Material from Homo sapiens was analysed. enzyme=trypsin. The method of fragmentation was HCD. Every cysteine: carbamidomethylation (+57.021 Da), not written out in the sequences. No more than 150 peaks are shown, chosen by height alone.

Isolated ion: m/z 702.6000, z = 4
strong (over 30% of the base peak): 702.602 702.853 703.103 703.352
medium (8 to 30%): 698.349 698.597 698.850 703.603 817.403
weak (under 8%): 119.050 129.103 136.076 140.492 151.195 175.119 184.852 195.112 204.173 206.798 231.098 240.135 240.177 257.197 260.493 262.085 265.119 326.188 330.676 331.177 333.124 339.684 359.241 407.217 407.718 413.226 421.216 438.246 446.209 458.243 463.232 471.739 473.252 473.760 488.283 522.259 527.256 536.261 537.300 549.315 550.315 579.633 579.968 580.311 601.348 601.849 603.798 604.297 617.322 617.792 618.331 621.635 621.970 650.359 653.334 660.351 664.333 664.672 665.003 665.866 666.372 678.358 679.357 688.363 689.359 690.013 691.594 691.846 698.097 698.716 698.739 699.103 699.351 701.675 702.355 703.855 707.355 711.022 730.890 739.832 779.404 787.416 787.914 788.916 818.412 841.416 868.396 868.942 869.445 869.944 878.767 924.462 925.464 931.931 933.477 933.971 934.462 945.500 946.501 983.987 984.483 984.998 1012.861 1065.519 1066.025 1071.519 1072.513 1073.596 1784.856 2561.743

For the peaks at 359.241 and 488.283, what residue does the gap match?
The residue mass of glutamate (E) is 129.043, which matches the gap of 129.042.

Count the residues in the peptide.
22 amino acid residues.

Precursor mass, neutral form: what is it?
Computed: 2806.371 Da. Method: (m/z − 1.00728) × 4.

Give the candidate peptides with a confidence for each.
RYTKEYTEYNEEKKKEAEELAR
Probability: 99%

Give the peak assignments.
| m/z | ion |
|---|---|
| 136.076 | imm(Y) |
| 175.119 | y1 |
| 231.098 | internal TE |
| 257.197 | internal KK |
| 265.119 | internal YT |
| 330.676 | b5-H2O(2+) |
| 331.177 | b5-H2O(2+) isotope |
| 339.684 | b5(2+) |
| 359.241 | y3 |
| 421.216 | b3 |
| 463.232 | b7-NH3(2+) |
| 471.739 | b7(2+) |
| 473.252 | y8(2+) |
| 488.283 | y4 |
| 522.259 | internal YTKE |
| 527.256 | b8-H2O(2+) |
| 536.261 | b8(2+) |
| 537.300 | y9(2+) |
| 549.315 | b4 |
| 550.315 | b4 isotope |
| 579.633 | y14(3+) |
| 579.968 | y14(3+) isotope |
| 601.348 | y10(2+) |
| 601.849 | y10(2+) isotope |
| 617.322 | y5 |
| 617.792 | b9(2+) |
| 621.635 | b14(3+) |
| 621.970 | b14(3+) isotope |
| 650.359 | a5 |
| 660.351 | b5-H2O |
| 664.333 | b15(3+) |
| 664.672 | b15(3+) isotope |
| 665.003 | b15(3+) 2nd isotope |
| 665.866 | y11(2+) |
| 678.358 | b5 |
| 679.357 | b5 isotope |
| 688.363 | y6 |
| 698.097 | precursor-H2O(4+) |
| 698.349 | precursor-NH3(4+) |
| 698.597 | precursor-NH3(4+) isotope |
| 698.850 | precursor-NH3(4+) 2nd isotope |
| 699.103 | precursor-NH3(4+) 3rd isotope |
| 702.602 | precursor(4+) |
| 702.853 | precursor(4+) isotope |
| 703.103 | precursor(4+) 2nd isotope |
| 703.352 | precursor(4+) 3rd isotope |
| 707.355 | b16(3+) |
| 787.416 | y13(2+) |
| 787.914 | y13(2+) isotope |
| 817.403 | y7 |
| 818.412 | y7 isotope |
| 841.416 | b6 |
| 868.942 | y14(2+) |
| 869.445 | y14(2+) isotope |
| 869.944 | y14(2+) 2nd isotope |
| 924.462 | b7-H2O |
| 933.477 | y15(2+) |
| 933.971 | y15(2+) isotope |
| 945.500 | y8 |
| 946.501 | y8 isotope |
| 983.987 | y16(2+) |
| 984.483 | y16(2+) isotope |
| 1065.519 | y17(2+) |
| 1066.025 | y17(2+) isotope |
| 1071.519 | b8 |
| 1072.513 | b8 isotope |
| 1073.596 | y9 |

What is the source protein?
STAM-binding protein (STAMBP, O95630), residues 113 to 134.